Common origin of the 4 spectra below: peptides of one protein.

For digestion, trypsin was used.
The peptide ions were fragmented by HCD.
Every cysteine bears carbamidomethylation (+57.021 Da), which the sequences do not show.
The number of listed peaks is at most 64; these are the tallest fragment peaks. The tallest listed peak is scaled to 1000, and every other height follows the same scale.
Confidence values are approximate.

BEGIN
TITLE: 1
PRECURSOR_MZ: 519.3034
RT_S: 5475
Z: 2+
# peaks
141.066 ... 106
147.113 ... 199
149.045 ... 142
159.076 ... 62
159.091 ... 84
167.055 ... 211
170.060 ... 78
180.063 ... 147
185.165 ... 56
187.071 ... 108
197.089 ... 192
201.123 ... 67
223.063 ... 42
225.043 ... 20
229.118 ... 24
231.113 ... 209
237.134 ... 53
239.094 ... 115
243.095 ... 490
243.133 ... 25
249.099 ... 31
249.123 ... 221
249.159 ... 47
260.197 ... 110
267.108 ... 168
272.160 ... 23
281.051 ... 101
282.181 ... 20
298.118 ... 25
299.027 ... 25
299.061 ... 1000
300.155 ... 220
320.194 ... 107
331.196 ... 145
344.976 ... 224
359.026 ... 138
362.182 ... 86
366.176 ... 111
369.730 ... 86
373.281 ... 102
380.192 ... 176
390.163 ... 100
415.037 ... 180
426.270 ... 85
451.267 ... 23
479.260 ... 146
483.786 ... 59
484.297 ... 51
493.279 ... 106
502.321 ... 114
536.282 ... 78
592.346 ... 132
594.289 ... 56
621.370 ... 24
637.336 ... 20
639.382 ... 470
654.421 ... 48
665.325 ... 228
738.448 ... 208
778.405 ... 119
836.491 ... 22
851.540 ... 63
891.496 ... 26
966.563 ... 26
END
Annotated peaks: 147.113: y1 | 159.076: a2 | 187.071: b2 | 260.197: y2 | 272.160: a3 | 300.155: b3 | 320.194: y5^2+ | 362.182: internal-HEI-H2O | 366.176: internal-VHE | 369.730: y6^2+ | 373.281: y3 | 380.192: internal-HEI | 426.270: y7^2+ | 479.260: internal-LVHE | 483.786: y8^2+ | 493.279: internal-HEIL | 502.321: y4 | 536.282: b5 | 621.370: y5-H2O | 639.382: y5 | 665.325: b6 | 738.448: y6 | 778.405: b7 | 851.540: y7 | 891.496: b8 | 966.563: y8
Proposed sequence: ADLVHEILK
ID confidence: confident, 99%

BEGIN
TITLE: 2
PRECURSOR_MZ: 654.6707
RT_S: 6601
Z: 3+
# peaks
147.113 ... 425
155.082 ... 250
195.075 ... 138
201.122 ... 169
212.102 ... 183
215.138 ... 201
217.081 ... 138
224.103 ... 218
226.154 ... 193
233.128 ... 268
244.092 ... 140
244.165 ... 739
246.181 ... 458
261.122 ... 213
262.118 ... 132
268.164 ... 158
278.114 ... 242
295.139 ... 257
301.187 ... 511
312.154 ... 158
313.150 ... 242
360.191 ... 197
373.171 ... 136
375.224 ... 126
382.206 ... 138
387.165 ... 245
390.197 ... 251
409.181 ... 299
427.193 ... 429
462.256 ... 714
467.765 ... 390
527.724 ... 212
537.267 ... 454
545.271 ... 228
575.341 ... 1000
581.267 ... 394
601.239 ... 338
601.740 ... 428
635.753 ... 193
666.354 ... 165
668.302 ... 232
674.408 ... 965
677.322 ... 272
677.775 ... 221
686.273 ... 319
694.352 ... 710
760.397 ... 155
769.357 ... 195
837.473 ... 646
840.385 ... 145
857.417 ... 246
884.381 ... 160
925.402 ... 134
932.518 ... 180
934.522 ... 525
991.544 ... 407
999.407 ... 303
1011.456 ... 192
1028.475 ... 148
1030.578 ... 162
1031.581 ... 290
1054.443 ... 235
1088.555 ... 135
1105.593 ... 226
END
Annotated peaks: 147.113: y1 | 155.082: internal-PG | 195.075: b2-NH3 | 201.122: internal-IS | 212.102: b2 | 217.081: internal-SE | 233.128: internal-PY-CO | 246.181: y2 | 261.122: internal-PY | 268.164: internal-PGL | 278.114: internal-YN | 295.139: b3-H2O | 313.150: b3 | 360.191: internal-PYV | 375.224: y3 | 382.206: internal-NPGL | 409.181: b4-H2O | 427.193: b4 | 462.256: y4 | 467.765: y8^2+ | 545.271: internal-PGLYN | 575.341: y5 | 581.267: b6 | 666.354: a7 | 674.408: y6 | 677.322: b7-NH3 | 694.352: b7 | 837.473: y7 | 840.385: b8-NH3 | 857.417: b8 | 934.522: y8 | 991.544: y9 | 1011.456: b10-NH3 | 1028.475: b10 | 1088.555: y10-NH3 | 1105.593: y10
Proposed sequence: NPTNPGLYNGPYVISEVK
ID confidence: probable, 90%

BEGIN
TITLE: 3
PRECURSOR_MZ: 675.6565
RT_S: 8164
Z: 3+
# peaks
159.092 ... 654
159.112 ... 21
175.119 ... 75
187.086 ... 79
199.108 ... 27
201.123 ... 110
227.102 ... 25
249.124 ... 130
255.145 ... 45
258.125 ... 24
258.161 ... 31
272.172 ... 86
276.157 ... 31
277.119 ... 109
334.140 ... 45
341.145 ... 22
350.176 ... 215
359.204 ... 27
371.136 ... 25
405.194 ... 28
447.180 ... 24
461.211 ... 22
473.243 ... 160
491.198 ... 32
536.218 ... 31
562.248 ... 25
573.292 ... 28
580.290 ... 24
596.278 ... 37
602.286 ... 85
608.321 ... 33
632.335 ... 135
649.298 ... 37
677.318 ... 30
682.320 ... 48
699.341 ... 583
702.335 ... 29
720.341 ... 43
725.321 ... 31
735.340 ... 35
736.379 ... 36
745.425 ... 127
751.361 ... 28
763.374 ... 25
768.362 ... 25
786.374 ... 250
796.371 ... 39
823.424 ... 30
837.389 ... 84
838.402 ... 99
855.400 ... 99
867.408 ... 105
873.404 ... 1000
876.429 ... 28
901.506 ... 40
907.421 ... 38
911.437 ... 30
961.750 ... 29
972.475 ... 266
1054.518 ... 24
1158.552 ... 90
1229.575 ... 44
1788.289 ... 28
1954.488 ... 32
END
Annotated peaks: 159.092: imm. W | 175.119: y1 | 199.108: internal-PE-CO | 227.102: internal-PE | 249.124: a2 | 255.145: y2-NH3 | 258.125: internal-AW | 272.172: y2 | 277.119: b2 | 334.140: b3 | 341.145: internal-PEN | 350.176: y6^2+ | 359.204: y3 | 405.194: internal-FAW | 473.243: y4 | 536.218: b5 | 602.286: y5 | 649.298: b6 | 682.320: y6-NH3 | 699.341: y6 | 736.379: y13-H2O^2+ | 768.362: y7-H2O | 786.374: y7 | 796.371: b7 | 855.400: y8-H2O | 867.408: b8 | 873.404: y8 | 972.475: y9 | 1158.552: y10
Proposed sequence: FEGMALFAWVSSPENSPR
ID confidence: confident, 99%

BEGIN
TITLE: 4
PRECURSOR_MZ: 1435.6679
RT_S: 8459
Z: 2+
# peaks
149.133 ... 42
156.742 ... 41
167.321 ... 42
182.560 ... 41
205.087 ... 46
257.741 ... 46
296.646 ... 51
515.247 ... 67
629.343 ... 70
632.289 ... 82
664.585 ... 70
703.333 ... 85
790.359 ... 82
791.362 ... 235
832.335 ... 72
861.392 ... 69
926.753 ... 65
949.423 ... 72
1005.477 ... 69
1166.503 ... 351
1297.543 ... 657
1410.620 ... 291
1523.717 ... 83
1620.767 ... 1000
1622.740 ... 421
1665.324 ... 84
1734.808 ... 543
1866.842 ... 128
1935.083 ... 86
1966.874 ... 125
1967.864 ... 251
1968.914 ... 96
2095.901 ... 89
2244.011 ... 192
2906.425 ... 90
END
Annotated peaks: 632.289: y4 | 703.333: y5 | 790.359: y6 | 861.392: y7 | 1005.477: b9 | 1166.503: y10 | 1297.543: y11 | 1410.620: y12 | 1523.717: y13 | 1620.767: y14 | 1734.808: y15 | 1966.874: y17 | 1967.864: y17 isotope | 2095.901: y18
Proposed sequence: IGISQEFETMNPLIMSMSASAYMYR
ID confidence: confident, 99%

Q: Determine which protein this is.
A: ABC transporter substrate-binding protein (B9G79_08215, A0A1Z3N7X4, Bdellovibrio bacteriovorus).

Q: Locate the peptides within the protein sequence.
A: IGISQEFETMNPLIMSMSASAYMYR (32-56), NPTNPGLYNGPYVISEVK (205-222), FEGMALFAWVSSPENSPR (447-464), ADLVHEILK (509-517).

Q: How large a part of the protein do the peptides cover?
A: Coverage: 70 of 563 residues, 12%.